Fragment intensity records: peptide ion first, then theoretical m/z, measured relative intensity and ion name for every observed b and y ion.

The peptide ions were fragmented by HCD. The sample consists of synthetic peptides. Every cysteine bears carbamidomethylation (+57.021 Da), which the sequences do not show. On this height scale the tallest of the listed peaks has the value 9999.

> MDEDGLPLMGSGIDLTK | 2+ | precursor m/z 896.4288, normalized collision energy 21
    1645.745 → 103 = b_16
    1544.697 → 100 = b_15
    1416.740 → 216 = y_14
    1316.586 → 62 = b_13
    1301.713 → 327 = y_13
    1244.692 → 237 = y_12
    1146.481 → 75 = b_11
    1131.608 → 9999 = y_11
    1034.555 → 178 = y_10
    1002.427 → 465 = b_9
    921.471 → 780 = y_9
    871.387 → 341 = b_8
    790.430 → 1385 = y_8
    773.395 → 245 = y_15^2
    733.409 → 195 = y_7
    661.250 → 3217 = b_6
    646.377 → 317 = y_6
    566.308 → 344 = y_11^2
    548.166 → 416 = b_5
    491.144 → 491 = b_4
    476.271 → 298 = y_4
    376.117 → 255 = b_3
    361.245 → 120 = y_3
    248.160 → 200 = y_2
    247.075 → 197 = b_2
    147.113 → 150 = y_1

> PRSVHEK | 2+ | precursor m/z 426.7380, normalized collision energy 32
    706.363 → 1069 = b_6
    577.320 → 4150 = b_5
    353.685 → 2666 = b_6^2
    289.164 → 3676 = b_5^2
    276.155 → 2776 = y_2
    147.113 → 9999 = y_1

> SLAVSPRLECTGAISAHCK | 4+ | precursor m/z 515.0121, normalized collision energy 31
    944.462 → 406 = y_9
    843.906 → 9999 = y_15^2
    843.414 → 2727 = y_8
    800.390 → 3230 = y_14^2
    786.393 → 1532 = y_7
    715.356 → 4548 = y_6
    619.642 → 1438 = y_17^3
    602.271 → 7846 = y_5
    595.963 → 1400 = y_16^3
    562.940 → 2378 = y_15^3
    533.929 → 352 = y_14^3
    472.735 → 532 = y_9^2
    444.202 → 2168 = y_3
    422.211 → 605 = y_8^2
    393.700 → 541 = y_7^2
    358.181 → 1252 = y_6^2
    307.143 → 2578 = y_2
    301.639 → 435 = y_5^2
    272.160 → 2469 = b_3
    201.123 → 8188 = b_2
    147.113 → 3381 = y_1

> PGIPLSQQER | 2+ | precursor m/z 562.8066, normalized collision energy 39
    1027.553 → 667 = y_9
    857.448 → 9999 = y_7
    760.395 → 1494 = y_6
    647.311 → 2715 = y_5
    560.279 → 439 = y_4
    432.220 → 190 = y_3
    429.227 → 1111 = y_7^2
    365.218 → 293 = b_4
    268.166 → 1538 = b_3
    175.119 → 4060 = y_1
    155.081 → 9442 = b_2

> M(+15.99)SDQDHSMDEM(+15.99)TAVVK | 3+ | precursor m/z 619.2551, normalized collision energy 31
    908.439 → 4675 = y_8
    854.861 → 7338 = y_15^2
    811.345 → 3823 = y_14^2
    793.412 → 1739 = y_7
    753.832 → 2477 = y_13^2
    720.739 → 1684 = b_12^2
    689.802 → 1988 = y_12^2
    670.215 → 1866 = b_11^2
    664.370 → 5019 = y_6
    632.289 → 1857 = y_11^2
    517.334 → 5102 = y_5
    416.287 → 1880 = y_4
    350.102 → 1326 = b_3
    345.250 → 2130 = y_3
    246.181 → 8944 = y_2
    235.075 → 3059 = b_2
    147.113 → 9999 = y_1

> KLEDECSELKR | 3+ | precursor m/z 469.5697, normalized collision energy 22
    1104.488 → 112 = b_9
    1036.473 → 94 = y_8
    991.404 → 233 = b_8
    862.361 → 144 = b_7
    792.403 → 173 = y_6
    639.803 → 9999 = y_10^2
    632.373 → 859 = y_5
    615.298 → 716 = b_5
    583.261 → 6259 = y_9^2
    545.341 → 649 = y_4
    518.740 → 1467 = y_8^2
    496.205 → 69 = b_8^2
    486.256 → 1075 = b_4
    461.227 → 2666 = y_7^2
    416.298 → 1026 = y_3
    396.705 → 1498 = y_6^2
    371.229 → 272 = b_3
    316.690 → 473 = y_5^2
    303.214 → 455 = y_2
    273.174 → 160 = y_4^2
    242.186 → 545 = b_2
    208.653 → 799 = y_3^2
    175.119 → 453 = y_1

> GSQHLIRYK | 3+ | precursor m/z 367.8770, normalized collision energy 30
    829.504 → 1389 = y_6
    692.445 → 8359 = y_5
    579.361 → 7314 = y_4
    522.801 → 1787 = y_8^2
    479.285 → 273 = y_7^2
    478.259 → 477 = b_8^2
    466.277 → 3330 = y_3
    415.256 → 9999 = y_6^2
    410.178 → 180 = b_4
    396.727 → 795 = b_7^2
    346.726 → 1959 = y_5^2
    310.176 → 1066 = y_2
    290.184 → 742 = y_4^2
    147.113 → 1235 = y_1
    145.061 → 1882 = b_2

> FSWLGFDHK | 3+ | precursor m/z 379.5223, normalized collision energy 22
    902.452 → 48 = y_7
    853.388 → 20 = b_7
    716.373 → 6064 = y_6
    603.289 → 8949 = y_5
    591.293 → 180 = b_5
    546.267 → 1548 = y_4
    534.271 → 127 = b_4
    495.246 → 9999 = y_8^2
    451.730 → 3481 = y_7^2
    421.187 → 438 = b_3
    399.199 → 1504 = y_3
    358.690 → 1457 = y_6^2
    302.148 → 1395 = y_5^2
    284.172 → 2654 = y_2
    273.637 → 776 = y_4^2
    235.108 → 2132 = b_2
    200.103 → 115 = y_3^2
    147.113 → 431 = y_1
    142.589 → 387 = y_2^2

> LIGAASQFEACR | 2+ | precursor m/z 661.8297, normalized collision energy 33
    1209.568 → 355 = y_11
    1096.484 → 9999 = y_10
    1039.463 → 1036 = y_9
    968.425 → 3286 = y_8
    897.388 → 4279 = y_7
    810.356 → 1504 = y_6
    682.298 → 2724 = y_5
    535.229 → 1293 = y_4
    406.187 → 1426 = y_3
    355.234 → 522 = b_4
    335.150 → 572 = y_2
    284.197 → 1974 = b_3
    227.175 → 1993 = b_2
    175.119 → 2284 = y_1

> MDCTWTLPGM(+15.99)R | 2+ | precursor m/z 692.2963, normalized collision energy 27
    1252.545 → 311 = y_10
    1137.518 → 451 = y_9
    977.487 → 2307 = y_8
    876.440 → 4401 = y_7
    690.360 → 6298 = y_6
    589.313 → 2715 = y_5
    569.263 → 787 = y_9^2
    508.153 → 771 = b_4
    476.229 → 9999 = y_4
    407.105 → 1966 = b_3
    247.075 → 1174 = b_2
    175.119 → 1155 = y_1

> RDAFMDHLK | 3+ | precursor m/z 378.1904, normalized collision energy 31
    873.367 → 122 = b_7
    790.392 → 135 = y_6
    736.308 → 2134 = b_6
    643.323 → 1803 = y_5
    621.281 → 451 = b_5
    512.283 → 2358 = y_4
    493.729 → 122 = b_8^2
    490.241 → 6469 = b_4
    437.187 → 327 = b_7^2
    397.256 → 2038 = y_3
    395.699 → 31 = y_6^2
    343.172 → 9999 = b_3
    322.165 → 192 = y_5^2
    272.135 → 5668 = b_2
    260.197 → 1250 = y_2
    256.645 → 153 = y_4^2
    199.132 → 538 = y_3^2
    147.113 → 1119 = y_1

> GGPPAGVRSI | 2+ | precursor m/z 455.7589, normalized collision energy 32
    796.468 → 220 = y_8
    779.416 → 25 = b_9
    699.415 → 9999 = y_7
    692.384 → 35 = b_8
    602.362 → 2180 = y_6
    536.283 → 29 = b_7
    531.325 → 1634 = y_5
    474.303 → 158 = y_4
    437.214 → 39 = b_6
    398.737 → 5497 = y_8^2
    380.193 → 211 = b_5
    375.235 → 237 = y_3
    350.211 → 3073 = y_7^2
    309.156 → 174 = b_4
    219.134 → 71 = y_2
    212.103 → 726 = b_3
    132.102 → 65 = y_1
    115.050 → 117 = b_2

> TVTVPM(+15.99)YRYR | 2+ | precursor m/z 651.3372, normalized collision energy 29
    901.435 → 3723 = y_6
    551.279 → 3271 = y_8^2
    302.171 → 8158 = b_3
    201.123 → 9999 = b_2
    175.119 → 9296 = y_1

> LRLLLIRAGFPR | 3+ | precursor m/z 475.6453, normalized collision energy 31
    722.529 → 1060 = b_6
    625.908 → 1101 = b_11^2
    609.445 → 3388 = b_5
    578.372 → 9999 = y_10^2
    577.382 → 5097 = b_10^2
    547.299 → 3313 = y_5
    521.830 → 2221 = y_9^2
    503.848 → 659 = b_9^2
    496.361 → 1733 = b_4
    465.288 → 909 = y_8^2
    439.819 → 2289 = b_7^2
    419.240 → 516 = y_3
    408.746 → 572 = y_7^2
    352.204 → 310 = y_6^2
    272.172 → 621 = y_2
    270.192 → 991 = b_2
    175.119 → 2761 = y_1